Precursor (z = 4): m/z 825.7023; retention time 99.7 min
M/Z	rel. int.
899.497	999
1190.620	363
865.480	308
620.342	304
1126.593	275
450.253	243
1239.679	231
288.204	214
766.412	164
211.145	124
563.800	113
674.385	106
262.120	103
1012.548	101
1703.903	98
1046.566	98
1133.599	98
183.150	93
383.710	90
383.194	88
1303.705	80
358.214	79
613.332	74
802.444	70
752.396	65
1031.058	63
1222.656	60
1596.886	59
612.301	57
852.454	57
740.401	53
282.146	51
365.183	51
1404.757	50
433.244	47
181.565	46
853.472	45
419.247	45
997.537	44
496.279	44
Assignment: LPEQQK(ac)VFNLPLFPTTTIGSFPQTK(ac)DIR
Assignment confidence: 0.45
Other contenders: nothing close
Peak assignments:
- 899.50: y7
- 1190.62: y10
- 865.48: b7
- 620.34: b10++
- 1126.59: b9
- 450.25: y7++
- 1239.68: b10
- 288.20: y2
- 766.41: b6
- 211.15: b2
- 563.80: b9++
- 674.39: y5
- 262.12: internal FN
- 1012.55: b8
- 1703.90: y15
- 1046.57: y8
- 1133.60: y9
- 183.15: a2
- 383.71: b6++
- 1303.71: y11
- 358.21: internal PLF
- 802.44: y6
- 752.40: internal PEQQK(ac)V
- 1031.06: y18++
- 1222.66: b10-NH3
- 1596.89: b13
- 612.30: internal PQTK(ac)D
- 852.45: y15++
- 1404.76: y12
- 433.24: b7++

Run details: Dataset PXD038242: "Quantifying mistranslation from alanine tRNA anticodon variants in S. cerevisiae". Species sampled: Saccharomyces cerevisiae. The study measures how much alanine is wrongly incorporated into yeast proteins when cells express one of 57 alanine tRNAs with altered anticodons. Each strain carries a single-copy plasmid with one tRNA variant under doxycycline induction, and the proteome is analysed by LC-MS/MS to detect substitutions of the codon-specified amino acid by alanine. Conditions of this sample: material: cells; medium: medium lacking leucine and uracil. Digested with trypsin. Data were collected with HCD fragmentation on Orbitrap Eclipse.